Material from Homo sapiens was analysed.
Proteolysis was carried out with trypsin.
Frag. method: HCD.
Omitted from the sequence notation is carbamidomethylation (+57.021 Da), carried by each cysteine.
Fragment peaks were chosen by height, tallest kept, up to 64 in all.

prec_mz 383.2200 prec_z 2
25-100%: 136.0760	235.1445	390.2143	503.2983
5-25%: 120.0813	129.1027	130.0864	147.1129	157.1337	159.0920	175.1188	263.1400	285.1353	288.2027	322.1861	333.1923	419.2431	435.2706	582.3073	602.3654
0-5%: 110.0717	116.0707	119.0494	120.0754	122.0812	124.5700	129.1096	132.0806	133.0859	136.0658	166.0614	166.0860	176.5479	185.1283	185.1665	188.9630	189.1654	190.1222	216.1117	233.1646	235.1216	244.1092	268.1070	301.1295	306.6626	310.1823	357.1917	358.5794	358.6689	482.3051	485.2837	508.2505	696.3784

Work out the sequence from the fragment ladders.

Taking the precursor at m/z 383.2200 with its charge of 2+, we get a neutral mass of 764.425 Da.

y series, read from the C-terminus, starting from water plus a proton (19.018):
y1 147.1129: +128.0951 = K
y2 333.1923: +186.0794 = W
y3 390.2143: +57.0220 = G
y4 503.2983: +113.0840 = L/I
y5 602.3654: +99.0671 = V
How far from the last y ion to MH+? 163.07 = Y

With a calculated mass of 764.422 Da, YVIGWK is the matched peptide. Note that the steps do not separate L from I.

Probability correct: 0.98
Assignments: imm Y at 136.0760, y4 at 503.2983, a2 at 235.1445, y3 at 390.2143, imm W at 159.0920, y5 at 602.3654, b2 at 263.1400, y2 at 333.1923, y1 at 147.1129, y1-H2O at 129.1027, y1-NH3 at 130.0864, internal-GW at 244.1092, internal-GW-CO at 216.1117, y4-H2O at 485.2837, internal-IGW at 357.1917